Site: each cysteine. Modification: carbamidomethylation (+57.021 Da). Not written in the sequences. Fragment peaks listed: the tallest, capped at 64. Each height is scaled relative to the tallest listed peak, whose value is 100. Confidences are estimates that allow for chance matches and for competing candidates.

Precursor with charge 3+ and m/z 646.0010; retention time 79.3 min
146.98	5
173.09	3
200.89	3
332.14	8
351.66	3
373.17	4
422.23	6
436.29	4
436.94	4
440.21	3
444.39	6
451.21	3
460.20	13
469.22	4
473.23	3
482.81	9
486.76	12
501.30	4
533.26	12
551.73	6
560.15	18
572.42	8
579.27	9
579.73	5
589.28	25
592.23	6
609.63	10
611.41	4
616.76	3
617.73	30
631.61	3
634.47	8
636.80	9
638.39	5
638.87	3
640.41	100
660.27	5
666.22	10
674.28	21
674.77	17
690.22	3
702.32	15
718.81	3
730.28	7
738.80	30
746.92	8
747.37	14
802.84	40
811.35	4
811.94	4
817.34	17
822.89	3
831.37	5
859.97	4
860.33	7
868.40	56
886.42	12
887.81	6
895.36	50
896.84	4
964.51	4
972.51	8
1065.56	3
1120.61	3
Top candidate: SLNEGDRVTFDIEQGQK
Certainty: near certain, 99%
Modified residues: none; Calculated mass: 1934.9334 Da; Precursor error: +24.7 ppm; Cleavages seen: 13 of 16; Source protein: Cold-shock DNA-binding domain protein (dsmv_1477, S7V8B2); Organism: Desulfococcus multivorans; Observed mass: 1934.981 Da; Stretches of unproven order: S1-L2, D6-V8
Labelled peaks: 868.40 y15++ | 895.36 b16++ | 802.84 b14++ | 738.80 b13++ | 617.73 b11++ | 589.28 y5 | 674.28 b12++ | 560.15 b10++ | 817.34 y7 | 702.32 y6 | 747.37 y13++ | 460.20 y4 | 486.76 b9++ | 533.26 y9++ | 886.42 b16-H2O++ | 482.81 y8++ | 579.27 y15+++ | 972.51 b9 | 332.14 y3 | 831.37 b15++ | 146.98 y1 | 964.51 y8 | 811.35 y14++ | 501.30 b5 | 436.29 b8++ | 173.09 a2 | 1065.56 y9 | 351.66 y6++

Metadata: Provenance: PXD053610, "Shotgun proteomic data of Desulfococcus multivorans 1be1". This one is from Desulfococcus multivorans DSM 2059. Digestion enzyme: trypsin. Tandem mass spectra were obtained on Bruker Daltonics amaZon series. Fragment masses are of low resolution, good to about 0.5 m/z.